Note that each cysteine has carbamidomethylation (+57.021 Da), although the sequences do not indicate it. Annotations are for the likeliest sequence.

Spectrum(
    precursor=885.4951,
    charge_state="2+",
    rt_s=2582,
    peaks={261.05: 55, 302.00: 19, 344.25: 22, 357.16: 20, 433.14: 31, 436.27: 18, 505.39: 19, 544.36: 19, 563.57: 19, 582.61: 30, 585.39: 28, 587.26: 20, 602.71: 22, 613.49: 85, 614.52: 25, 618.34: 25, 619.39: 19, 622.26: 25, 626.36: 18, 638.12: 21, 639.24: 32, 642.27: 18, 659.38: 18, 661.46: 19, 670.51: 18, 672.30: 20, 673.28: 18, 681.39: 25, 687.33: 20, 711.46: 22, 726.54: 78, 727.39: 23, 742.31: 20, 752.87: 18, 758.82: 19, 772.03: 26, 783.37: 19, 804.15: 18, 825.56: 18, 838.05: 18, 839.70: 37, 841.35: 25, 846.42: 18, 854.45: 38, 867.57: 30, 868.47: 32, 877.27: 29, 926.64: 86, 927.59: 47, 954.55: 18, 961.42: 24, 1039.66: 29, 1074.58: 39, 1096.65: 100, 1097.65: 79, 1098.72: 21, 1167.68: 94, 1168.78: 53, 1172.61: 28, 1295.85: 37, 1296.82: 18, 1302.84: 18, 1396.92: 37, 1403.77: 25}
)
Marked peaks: 261.05 -> b(2), 585.39 -> b(5)-H2O, 613.49 -> y(5), 614.52 -> y(5) M+1, 726.54 -> y(6), 727.39 -> y(6) M+1, 839.70 -> y(7), 926.64 -> y(8), 927.59 -> y(8) M+1, 1039.66 -> y(9), 1096.65 -> y(10), 1097.65 -> y(10) M+1, 1167.68 -> y(11), 1168.78 -> y(11) M+1, 1295.85 -> y(12), 1296.82 -> y(12) M+1, 1396.92 -> y(13)
Plausible peptides:
  MELTQAGLSILPIIDR | 99%
Formula: C78H136N20O24S
Precursor mass error: -0.0 ppm
Intensity explained: 46%
Bonds covered: 10 of 15
Stretches of unproven order: M1-E2, P12-R16

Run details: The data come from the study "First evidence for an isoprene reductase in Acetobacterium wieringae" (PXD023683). Sample details: organism: enrichment culture (Acetobacterium wieringae and Comamonas sp.); material: cells; medium: H2/bicarbonate minimal medium; treatment: isoprene; time: 10 days. Peptides were produced with trypsin as the protease. Measured on Orbitrap Fusion Lumos (HCD). Fragment m/z values are accurate only to about 0.5.